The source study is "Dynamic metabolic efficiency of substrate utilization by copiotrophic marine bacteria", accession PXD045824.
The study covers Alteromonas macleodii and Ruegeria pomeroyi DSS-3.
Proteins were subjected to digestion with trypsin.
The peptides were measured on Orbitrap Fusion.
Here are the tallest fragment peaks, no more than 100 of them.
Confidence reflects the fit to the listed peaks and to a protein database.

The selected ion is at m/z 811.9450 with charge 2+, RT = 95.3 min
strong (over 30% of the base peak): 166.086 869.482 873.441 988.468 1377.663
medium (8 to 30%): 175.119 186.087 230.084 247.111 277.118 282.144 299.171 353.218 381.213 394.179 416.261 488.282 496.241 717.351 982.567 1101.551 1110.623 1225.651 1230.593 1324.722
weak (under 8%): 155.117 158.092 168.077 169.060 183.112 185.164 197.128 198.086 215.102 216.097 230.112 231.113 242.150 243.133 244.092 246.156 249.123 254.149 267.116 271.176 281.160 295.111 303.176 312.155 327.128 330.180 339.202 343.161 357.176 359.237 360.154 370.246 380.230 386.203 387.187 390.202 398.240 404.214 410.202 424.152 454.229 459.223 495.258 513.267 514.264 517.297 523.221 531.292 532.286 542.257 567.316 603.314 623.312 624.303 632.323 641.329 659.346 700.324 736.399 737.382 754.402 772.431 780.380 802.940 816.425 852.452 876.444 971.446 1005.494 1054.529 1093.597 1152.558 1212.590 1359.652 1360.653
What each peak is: 158.092 -> a2 | 168.077 -> b2-H2O | 169.060 -> b2-NH3 | 175.119 -> y1 | 186.087 -> b2 | 215.102 -> internal VD | 216.097 -> internal DQ-CO | 242.150 -> internal QI | 244.092 -> internal DQ | 271.176 -> a3 | 281.160 -> b3-H2O | 282.144 -> b3-NH3 | 299.171 -> b3 | 303.176 -> y2 | 339.202 -> internal QIP | 343.161 -> internal VDQ | 357.176 -> internal DQI | 370.246 -> a4 | 380.230 -> b4-H2O | 381.213 -> b4-NH3 | 398.240 -> b4 | 416.261 -> y3 | 454.229 -> internal DQIP | 495.258 -> b5-H2O | 496.241 -> b5-NH3 | 513.267 -> b5 | 514.264 -> y4-NH3 | 531.292 -> y4 | 567.316 -> internal PIQDI | 623.312 -> b6-H2O | 624.303 -> b6-NH3 | 641.329 -> b6 | 659.346 -> y5 | 736.399 -> b7-H2O | 737.382 -> b7-NH3 | 754.402 -> b7 | 772.431 -> y6 | 802.940 -> precursor-H2O++ | 852.452 -> y7-NH3 | 869.482 -> y7 | 982.567 -> y8 | 1093.597 -> y9-NH3 | 1110.623 -> y9 | 1225.651 -> y10 | 1324.722 -> y11
Proposed sequence: QGIVDQIPIQDIQR
Confidence: near certain
Intensity explained: 52%
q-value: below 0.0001
Source protein: DUF304 domain-containing protein (SPO0491a, V5UYV7)